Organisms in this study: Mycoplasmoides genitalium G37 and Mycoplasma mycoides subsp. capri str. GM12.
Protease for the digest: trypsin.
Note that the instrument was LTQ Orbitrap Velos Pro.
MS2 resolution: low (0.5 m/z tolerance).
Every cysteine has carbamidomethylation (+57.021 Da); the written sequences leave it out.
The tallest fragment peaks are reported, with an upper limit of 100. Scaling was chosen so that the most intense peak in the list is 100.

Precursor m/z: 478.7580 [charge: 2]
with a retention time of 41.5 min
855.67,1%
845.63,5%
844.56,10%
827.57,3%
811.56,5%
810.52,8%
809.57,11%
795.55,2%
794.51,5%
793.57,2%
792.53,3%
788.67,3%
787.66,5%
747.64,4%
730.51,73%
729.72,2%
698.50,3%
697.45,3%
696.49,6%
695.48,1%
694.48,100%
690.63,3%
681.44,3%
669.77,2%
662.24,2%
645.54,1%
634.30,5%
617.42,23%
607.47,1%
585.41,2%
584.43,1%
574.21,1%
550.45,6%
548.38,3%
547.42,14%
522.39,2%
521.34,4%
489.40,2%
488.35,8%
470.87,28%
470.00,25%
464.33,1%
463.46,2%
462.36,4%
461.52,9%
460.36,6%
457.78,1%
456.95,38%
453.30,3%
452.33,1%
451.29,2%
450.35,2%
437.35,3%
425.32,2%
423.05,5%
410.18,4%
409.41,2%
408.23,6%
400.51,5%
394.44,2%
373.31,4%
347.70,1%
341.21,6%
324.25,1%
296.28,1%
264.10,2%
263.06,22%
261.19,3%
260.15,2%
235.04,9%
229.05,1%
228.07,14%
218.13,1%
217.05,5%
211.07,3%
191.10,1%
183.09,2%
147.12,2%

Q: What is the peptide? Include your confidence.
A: FDFSSLLK, 99%

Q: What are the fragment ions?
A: 373.31 -> y3 +LLK, 460.36 -> y4 +S, 547.42 -> y5 +S, 694.48 -> y6 +F, 809.57 -> y7 +D, 263.06 -> b2 +FD, 410.18 -> b3 +F, 235.04 -> a2, 470.00 -> prec-H2O²⁺, 548.38 -> y5+i, 695.48 -> y6+i